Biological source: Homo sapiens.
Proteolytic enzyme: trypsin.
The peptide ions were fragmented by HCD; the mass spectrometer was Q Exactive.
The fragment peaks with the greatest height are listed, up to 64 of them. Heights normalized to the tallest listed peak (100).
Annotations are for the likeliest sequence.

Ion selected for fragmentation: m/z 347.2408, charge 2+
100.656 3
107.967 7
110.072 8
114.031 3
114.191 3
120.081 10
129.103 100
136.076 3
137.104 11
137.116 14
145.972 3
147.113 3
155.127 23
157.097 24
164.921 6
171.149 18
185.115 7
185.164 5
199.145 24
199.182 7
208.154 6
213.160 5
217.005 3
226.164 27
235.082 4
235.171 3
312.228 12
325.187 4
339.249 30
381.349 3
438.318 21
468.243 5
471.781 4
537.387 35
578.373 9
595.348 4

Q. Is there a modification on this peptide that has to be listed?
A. Yes. Present: a heavy SILAC label on K7.

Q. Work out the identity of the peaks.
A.
y1 +K(+8): 155.127
y2 +A: 226.164
y3 +L: 339.249
y4 +V: 438.318
y5 +V: 537.387
b2 +GV: 157.097
y1-H2O: 137.116
y2-H2O: 208.154
a2: 129.103
internal-VV-CO: 171.149
internal-VL-CO: 185.164
internal-VV: 199.145
internal-VL: 213.160
internal-VVL: 312.228

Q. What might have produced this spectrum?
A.
1. GVVVLAK(+8) [99%]

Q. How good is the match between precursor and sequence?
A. Computed m/z 347.2411, giving -0.8 ppm error.